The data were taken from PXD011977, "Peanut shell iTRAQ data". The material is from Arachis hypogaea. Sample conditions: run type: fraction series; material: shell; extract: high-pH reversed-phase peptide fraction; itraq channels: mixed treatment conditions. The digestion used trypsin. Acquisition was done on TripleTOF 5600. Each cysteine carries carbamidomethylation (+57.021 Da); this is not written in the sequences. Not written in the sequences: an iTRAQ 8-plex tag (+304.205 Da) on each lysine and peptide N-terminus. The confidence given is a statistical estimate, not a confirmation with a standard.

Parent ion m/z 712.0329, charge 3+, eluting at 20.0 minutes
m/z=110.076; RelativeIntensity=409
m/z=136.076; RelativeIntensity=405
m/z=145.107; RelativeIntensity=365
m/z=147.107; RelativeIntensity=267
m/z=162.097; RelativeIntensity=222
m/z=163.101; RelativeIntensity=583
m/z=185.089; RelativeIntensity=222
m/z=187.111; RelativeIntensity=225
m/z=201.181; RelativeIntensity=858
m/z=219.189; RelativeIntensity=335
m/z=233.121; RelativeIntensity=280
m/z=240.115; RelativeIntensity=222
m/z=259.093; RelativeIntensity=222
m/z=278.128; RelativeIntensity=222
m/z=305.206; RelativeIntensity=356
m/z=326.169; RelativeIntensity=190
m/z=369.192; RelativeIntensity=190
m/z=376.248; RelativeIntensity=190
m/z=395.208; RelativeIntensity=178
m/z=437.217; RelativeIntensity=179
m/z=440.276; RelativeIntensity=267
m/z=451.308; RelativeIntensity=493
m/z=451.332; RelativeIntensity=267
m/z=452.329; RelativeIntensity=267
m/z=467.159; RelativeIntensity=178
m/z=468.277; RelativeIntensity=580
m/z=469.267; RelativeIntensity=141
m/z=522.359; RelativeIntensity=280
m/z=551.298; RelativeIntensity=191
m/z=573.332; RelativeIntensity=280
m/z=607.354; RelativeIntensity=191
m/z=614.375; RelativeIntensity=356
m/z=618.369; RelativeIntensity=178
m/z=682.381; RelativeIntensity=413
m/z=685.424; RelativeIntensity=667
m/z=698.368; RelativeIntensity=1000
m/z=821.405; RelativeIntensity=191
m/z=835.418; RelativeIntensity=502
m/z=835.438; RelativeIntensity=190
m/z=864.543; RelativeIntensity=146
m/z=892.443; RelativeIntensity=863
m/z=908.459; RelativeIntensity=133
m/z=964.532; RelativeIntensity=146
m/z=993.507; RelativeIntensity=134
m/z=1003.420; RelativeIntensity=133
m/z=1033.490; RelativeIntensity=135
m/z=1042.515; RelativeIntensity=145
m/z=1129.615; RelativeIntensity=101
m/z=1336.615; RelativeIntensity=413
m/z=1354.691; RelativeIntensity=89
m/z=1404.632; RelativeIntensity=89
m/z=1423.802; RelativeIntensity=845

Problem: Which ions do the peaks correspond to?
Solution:
y2 +YK	614.375
y3 +A	685.424
y7	1129.615
b1 +Y	468.277
b3 +TE	698.368
b4 +H	835.418
b5 +G	892.443
b9	1336.615
a1	440.276
int(EHGI)	437.217
immonium Y	136.076

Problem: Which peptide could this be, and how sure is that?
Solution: YTEHGISEDLAYK (prob. 99%)